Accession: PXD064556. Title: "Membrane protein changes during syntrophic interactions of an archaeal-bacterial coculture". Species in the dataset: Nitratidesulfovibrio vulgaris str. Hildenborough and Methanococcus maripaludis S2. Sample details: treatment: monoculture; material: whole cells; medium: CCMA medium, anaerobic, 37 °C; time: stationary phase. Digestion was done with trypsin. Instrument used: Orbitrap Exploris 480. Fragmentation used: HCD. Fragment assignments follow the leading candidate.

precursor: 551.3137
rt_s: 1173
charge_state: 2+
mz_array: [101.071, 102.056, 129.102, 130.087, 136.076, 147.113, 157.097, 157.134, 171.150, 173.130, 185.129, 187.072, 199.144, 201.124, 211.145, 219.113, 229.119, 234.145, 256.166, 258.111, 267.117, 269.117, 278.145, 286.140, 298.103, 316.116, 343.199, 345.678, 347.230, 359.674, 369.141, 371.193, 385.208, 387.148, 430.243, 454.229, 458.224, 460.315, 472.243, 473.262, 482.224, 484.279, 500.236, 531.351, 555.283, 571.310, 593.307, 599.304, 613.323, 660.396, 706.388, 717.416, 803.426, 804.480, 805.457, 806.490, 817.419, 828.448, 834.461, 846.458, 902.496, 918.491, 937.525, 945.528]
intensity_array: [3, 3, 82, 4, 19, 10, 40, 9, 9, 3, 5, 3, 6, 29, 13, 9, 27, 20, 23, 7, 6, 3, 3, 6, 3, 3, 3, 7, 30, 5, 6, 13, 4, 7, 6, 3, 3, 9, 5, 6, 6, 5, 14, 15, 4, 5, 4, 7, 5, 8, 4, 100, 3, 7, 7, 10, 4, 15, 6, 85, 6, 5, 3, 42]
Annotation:
y1: 147.113
y2: 234.145
y3: 347.230
y4: 460.315
y5: 531.351
y6: 660.396
y7: 717.416
y8: 846.458
y9: 945.528
b2: 157.097
b3: 256.166
b4: 385.208
y1-NH3: 130.087
y8-H2O: 828.448
a2: 129.102
internal AI-CO: 157.134
internal VV-CO: 171.150
internal IS-CO: 173.130
internal AI: 185.129
internal EG: 187.072
internal VV: 199.144
internal IS: 201.124
internal VE: 229.119
internal GEA: 258.111
internal VEG: 286.140
internal EGE-H2O: 298.103
internal EGE: 316.116
internal GEAI: 371.193
imm(E): 102.056
Best candidate: GVVEGEAIISK
Confidence: almost certain, 99%
PTMs: none
Chemical formula: C48H84N12O17
Precursor error: +4.6 ppm
Share of listed intensity explained: 74%
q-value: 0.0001
Protein: Phosphomevalonate dehydratase small subunit (MMP0902, Q6LYT5)
Residues: 12-22
Organism: Methanococcus maripaludis
Measured neutral mass: 1100.613 Da